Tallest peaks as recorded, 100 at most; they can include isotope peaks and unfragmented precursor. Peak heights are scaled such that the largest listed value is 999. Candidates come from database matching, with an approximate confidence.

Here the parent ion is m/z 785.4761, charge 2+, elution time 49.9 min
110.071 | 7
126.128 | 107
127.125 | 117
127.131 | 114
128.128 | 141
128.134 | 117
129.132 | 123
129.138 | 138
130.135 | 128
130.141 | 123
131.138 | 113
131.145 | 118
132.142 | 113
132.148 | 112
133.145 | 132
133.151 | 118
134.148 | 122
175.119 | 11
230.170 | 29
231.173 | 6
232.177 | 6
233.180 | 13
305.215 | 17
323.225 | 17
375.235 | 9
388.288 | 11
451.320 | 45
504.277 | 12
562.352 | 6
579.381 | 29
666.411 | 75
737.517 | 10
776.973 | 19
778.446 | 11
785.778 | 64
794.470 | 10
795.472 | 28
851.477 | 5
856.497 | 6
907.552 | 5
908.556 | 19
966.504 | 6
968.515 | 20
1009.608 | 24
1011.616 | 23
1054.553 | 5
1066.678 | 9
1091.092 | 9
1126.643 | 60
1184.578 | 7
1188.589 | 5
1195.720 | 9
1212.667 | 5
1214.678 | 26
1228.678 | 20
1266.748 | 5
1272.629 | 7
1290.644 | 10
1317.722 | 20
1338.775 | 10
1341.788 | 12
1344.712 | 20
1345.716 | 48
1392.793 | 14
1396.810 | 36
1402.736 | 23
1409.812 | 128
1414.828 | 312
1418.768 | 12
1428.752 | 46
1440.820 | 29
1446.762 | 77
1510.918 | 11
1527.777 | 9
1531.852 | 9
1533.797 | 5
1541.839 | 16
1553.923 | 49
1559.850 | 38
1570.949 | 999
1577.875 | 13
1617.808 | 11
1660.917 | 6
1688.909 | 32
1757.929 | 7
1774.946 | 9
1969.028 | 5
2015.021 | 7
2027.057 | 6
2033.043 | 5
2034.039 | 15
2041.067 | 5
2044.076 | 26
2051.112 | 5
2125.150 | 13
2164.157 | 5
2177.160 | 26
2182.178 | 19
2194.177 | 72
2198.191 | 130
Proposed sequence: (tmtpro)-SK(tmtpro)LEELSR
Confidence: very likely, 90%
Elemental formula: C56[13C]14H122N14[15N]4O21
Precursor error: -0.4 ppm
Explained intensity: 40%
Bonds covered: 3 of 7
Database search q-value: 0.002
Residues the ladder does not order: S1-E4, L6-S7
Annotated peaks: reporter ion (126.13), reporter ion (127.13), reporter ion (127.13), reporter ion (128.13), reporter ion (128.13), reporter ion (129.13), reporter ion (129.14), reporter ion (130.14), reporter ion (130.14), reporter ion (131.14), reporter ion (131.15), reporter ion (132.14), reporter ion (132.15), reporter ion (133.15), reporter ion (133.15), reporter ion (134.15), y1 (175.12), whole tag (305.22), y3 (375.24), y4 (504.28), precursor-NH3²⁺ (776.97), b4 (1066.68), b5 (1195.72)
Probable co-eluting peptide: (tmtpro)-K(tmtpro)GTDDSMTLQSQK(tmtpro), charge 3, m/z 784.44; its peaks: y1 (451.32), y2 (579.38), y3 (666.41), y4 (794.47), y5 (907.55), b6 (1212.67)

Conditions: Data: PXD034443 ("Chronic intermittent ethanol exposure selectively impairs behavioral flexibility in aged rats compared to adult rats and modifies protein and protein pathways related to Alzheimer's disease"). Derived from Rattus norvegicus. Recorded for this sample: material: hippocampus; time: young adult (8 weeks old at start); tmt mix: ethanol gavage and water gavage rats; fraction: 6. The digest was prepared with trypsin. The spectra were recorded on Q Exactive HF.